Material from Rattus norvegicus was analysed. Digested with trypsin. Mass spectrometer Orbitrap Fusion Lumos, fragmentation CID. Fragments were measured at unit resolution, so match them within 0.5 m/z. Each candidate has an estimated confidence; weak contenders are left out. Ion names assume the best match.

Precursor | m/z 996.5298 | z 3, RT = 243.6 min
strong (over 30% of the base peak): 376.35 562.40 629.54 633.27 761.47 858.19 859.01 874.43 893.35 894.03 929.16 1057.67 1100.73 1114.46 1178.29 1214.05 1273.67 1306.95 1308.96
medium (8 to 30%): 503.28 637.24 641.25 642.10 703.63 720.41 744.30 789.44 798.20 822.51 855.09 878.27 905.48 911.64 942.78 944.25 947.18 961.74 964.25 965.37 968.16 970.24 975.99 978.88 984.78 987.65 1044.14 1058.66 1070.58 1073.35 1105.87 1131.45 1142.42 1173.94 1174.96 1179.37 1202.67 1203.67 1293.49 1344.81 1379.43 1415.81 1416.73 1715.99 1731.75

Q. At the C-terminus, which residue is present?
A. That is lysine (K).

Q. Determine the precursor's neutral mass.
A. Evaluating 3 × (m/z − 1.00728) gives 2986.568 Da.

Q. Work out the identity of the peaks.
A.
y(1)	376.35
y(2)	562.40
b(10)++	629.54
y(3)	633.27
b(5)	641.25
b(12)-H2O++	720.41
y(4)	761.47
b(13)++ or y(12)++	822.51
b(14)++	858.19
y(5)	874.43
b(15)++	893.35
b(16)++	929.16
b(18)++	1057.67
b(19)++	1114.46
y(7)	1131.45
b(9)	1142.42
y(18)++	1173.94
b(20)++	1178.29
y(8)	1202.67
y(8) 13C	1203.67
b(21)++	1214.05
y(9)	1273.67
b(22)++	1306.95
y(21)++	1308.96
y(10) or b(11)	1344.81

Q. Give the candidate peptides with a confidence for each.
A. [+229.1629]-AAPGDRTMLDSLWAAAQELQAWK[+229.1629]
Conf.: 99%

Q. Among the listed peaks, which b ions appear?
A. b5, b9, b10, b14, b15, b16, b18, b19, b20, b21 and b22.

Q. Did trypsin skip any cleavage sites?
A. The peptide has 1, after R6.

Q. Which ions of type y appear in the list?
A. y1, y2, y3, y4, y5, y7, y8, y9, y18 and y21.